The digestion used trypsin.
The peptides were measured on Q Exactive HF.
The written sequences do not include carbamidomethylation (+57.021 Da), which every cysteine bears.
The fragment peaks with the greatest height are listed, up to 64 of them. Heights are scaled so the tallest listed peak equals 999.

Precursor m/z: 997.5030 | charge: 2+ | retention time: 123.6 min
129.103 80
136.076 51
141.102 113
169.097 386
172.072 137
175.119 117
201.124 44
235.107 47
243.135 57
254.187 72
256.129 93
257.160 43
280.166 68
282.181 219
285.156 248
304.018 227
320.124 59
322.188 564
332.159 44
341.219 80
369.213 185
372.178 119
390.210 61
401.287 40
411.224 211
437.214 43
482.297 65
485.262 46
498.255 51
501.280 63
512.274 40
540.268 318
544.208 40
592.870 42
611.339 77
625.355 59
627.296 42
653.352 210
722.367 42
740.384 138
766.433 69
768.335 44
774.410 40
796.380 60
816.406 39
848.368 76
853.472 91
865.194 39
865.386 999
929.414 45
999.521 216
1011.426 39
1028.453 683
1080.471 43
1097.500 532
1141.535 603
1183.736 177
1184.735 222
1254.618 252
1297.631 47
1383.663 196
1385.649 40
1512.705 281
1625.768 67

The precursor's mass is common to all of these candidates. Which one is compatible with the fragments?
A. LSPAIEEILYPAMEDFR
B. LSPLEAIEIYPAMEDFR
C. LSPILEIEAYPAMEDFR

A: LSPAIEEILYPAMEDFR.

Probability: 99%
Peak identities: imm(Y) 136.076 | int(PA-CO) 141.102 | int(PA) 169.097 | y1 175.119 | b2 201.124 | int(IE) 243.135 | int(SPA) 256.129 | b3-H2O 280.166 | int(PAI) 282.181 | y2 322.188 | int(YPA) 332.159 | a4 341.219 | b4 369.213 | int(IEE) 372.178 | int(PAIE) 411.224 | y3 437.214 | b5 482.297 | int(IEEI) 485.262 | int(PAIEE) 540.268 | int(PAMED) 544.208 | b6 611.339 | int(PAIEEI) 653.352 | b7-H2O 722.367 | b7 740.384 | y6 768.335 | y7-NH3 848.368 | b8 853.472 | y7 865.386 | y8-NH3 1011.426 | y8 1028.453 | y9 1141.535 | y10 1254.618 | y11 1383.663 | y12 1512.705